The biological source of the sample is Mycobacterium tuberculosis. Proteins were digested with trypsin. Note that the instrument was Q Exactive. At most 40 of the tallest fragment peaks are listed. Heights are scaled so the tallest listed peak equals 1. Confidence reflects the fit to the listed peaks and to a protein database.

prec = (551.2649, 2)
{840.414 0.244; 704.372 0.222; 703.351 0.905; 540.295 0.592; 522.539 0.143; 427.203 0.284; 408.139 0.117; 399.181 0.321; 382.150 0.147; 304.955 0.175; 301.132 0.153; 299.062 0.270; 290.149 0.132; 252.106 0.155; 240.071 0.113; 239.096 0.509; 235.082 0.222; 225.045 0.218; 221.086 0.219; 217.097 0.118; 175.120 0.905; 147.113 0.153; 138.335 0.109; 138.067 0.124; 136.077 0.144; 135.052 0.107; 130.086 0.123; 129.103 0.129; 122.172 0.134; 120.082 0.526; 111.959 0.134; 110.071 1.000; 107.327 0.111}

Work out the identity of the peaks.
y1 = 175.12 | y2 = 290.15 | y3 = 427.20 | y4 = 540.30 | y5 = 703.35 | y6 = 840.41 | b3 = 399.18 | b3-NH3 = 382.15 | int(HY) = 301.13 | Imm-H = 110.07 | Imm-F = 120.08 | Imm-Y = 136.08

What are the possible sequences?
FNHYLHDR (0.99)

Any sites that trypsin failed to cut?
No missed sites.